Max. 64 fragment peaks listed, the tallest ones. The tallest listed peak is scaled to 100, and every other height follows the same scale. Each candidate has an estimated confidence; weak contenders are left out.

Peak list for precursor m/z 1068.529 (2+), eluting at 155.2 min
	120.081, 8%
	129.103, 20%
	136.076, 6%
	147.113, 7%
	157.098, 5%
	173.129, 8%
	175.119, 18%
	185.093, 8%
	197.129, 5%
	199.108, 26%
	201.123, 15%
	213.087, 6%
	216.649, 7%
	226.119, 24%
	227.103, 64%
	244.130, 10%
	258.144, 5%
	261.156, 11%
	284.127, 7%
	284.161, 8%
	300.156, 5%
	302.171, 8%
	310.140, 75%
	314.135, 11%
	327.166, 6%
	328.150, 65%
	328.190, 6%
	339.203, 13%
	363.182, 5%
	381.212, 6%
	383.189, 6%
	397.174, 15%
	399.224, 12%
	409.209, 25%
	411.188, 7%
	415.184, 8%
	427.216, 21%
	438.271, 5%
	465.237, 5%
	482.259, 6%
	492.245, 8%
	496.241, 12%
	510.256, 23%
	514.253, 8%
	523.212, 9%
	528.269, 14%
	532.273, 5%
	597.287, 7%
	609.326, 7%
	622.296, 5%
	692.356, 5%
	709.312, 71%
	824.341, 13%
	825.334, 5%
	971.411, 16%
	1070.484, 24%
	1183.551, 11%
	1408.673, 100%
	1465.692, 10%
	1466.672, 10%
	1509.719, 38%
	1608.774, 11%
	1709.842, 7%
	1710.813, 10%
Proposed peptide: LSPETVTPQIVFDSVC(cam)GMR
Match confidence: almost certain
Modifications: carbamidomethylation on C16
Elemental formula: C92H150N24O30S2
Monoisotopic mass: 2135.0391 Da
Intensity explained: 78%
Backbone bonds with an ion: 13 of 18
Taxon: Proteus mirabilis
Observed mass: 2135.043 Da
Residues whose order the peaks leave open: L1-S2, P3-E4, P8-Q9, S14-V15, G17-M18
Peaks accounted for: imm(F) 120.081, int SP-CO 157.098, a2 173.129, y1 175.119, int SP 185.093, int TP 199.108, b2 201.123, int PQ 226.119, int PE 227.103, int TVT-H2O 284.161, int TVT 302.171, int PET-H2O 310.140, int SPE 314.135, int TPQ 327.166, int PET 328.150, int PQI 339.203, y3 363.182, a4 399.224, b4-H2O 409.209, int SPET 415.184, b4 427.216, int PQIV 438.271, b5-H2O 510.256, y4 523.212, b5 528.269, b6-H2O 609.326, y6 709.312, y7 824.341, y8 971.411, y9 1070.484, y10 1183.551, y12 1408.673, y13 1509.719, y14 1608.774, y15 1709.842

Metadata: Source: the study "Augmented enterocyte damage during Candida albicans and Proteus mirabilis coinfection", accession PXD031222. Species in the dataset: Candida albicans and Proteus mirabilis HI4320. Recorded for this sample: strain: HI4320; medium: KBM cell culture medium; treatment: none (unconditioned medium); time: 5 h. Enzymatic digestion was performed using trypsin. Recorded on Q Exactive HF.